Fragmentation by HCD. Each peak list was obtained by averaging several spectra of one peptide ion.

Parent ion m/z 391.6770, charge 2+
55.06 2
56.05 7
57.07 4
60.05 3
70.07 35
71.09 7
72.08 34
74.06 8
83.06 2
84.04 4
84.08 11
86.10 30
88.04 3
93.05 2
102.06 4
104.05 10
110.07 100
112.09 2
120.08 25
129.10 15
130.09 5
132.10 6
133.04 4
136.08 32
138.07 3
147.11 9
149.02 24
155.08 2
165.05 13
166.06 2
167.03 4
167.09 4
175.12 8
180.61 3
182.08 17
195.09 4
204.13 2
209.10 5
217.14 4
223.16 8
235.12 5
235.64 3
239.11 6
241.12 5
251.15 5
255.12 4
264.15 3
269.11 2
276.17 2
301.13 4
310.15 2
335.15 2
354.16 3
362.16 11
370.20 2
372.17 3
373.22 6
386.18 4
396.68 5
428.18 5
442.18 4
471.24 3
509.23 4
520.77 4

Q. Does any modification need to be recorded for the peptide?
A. None.

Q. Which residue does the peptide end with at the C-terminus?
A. Y, tyrosine.

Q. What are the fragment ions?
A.
- y1 +Y, 182.08
- y2 +S, 269.11
- b3 +FTH, 386.18
- b6^2 +AGS, 301.13
- THA internal, 310.15
- imm S, 60.05
- imm T, 74.06
- imm H, 110.07
- imm F, 120.08
- imm Y, 136.08

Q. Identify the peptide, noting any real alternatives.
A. FTHAGSY, 0.95

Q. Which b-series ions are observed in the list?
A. b3 and b6.

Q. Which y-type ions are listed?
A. y1 and y2.

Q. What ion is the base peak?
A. Peak m/z 110.07 -> imm H: the immonium ion of histidine.

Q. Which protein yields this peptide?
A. AMP nucleosidase (amn, P0AE12), residues 77 to 83.